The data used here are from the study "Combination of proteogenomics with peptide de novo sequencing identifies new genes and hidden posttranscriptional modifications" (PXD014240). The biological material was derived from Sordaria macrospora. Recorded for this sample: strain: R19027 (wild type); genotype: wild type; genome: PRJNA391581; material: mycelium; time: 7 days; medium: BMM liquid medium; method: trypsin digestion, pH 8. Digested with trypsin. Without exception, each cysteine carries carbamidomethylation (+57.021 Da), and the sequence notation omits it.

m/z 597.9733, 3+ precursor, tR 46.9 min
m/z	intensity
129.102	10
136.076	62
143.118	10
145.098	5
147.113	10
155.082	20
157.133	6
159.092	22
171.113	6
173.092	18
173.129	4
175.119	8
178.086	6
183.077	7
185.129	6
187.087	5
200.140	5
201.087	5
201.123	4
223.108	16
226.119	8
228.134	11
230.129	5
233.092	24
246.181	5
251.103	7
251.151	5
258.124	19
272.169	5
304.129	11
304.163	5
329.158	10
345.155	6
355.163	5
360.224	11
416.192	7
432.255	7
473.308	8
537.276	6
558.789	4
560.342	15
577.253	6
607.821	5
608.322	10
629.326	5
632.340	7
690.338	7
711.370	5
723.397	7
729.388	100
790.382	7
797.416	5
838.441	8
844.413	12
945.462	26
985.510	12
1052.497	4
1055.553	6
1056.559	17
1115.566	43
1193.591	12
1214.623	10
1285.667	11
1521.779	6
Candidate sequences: {"EAATNLHAFNYSINVK": "99%"}
Modified residues: none; Explained intensity: 23%; Backbone bonds with an ion: 8 of 15; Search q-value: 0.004; Organism: Sordaria macrospora; Peptide ends: one end was not made by the enzyme
Assigned peaks: 136.076 Imm-Y, 173.092 a2, 560.342 y5, 360.224 y3, 129.102 y1-18, 147.113 y1, 473.308 y4, 790.382 b8-18, 723.397 y6, 183.077 b2-18, 1055.553 y9, 201.087 b2, 246.181 y2, 355.163 b4-18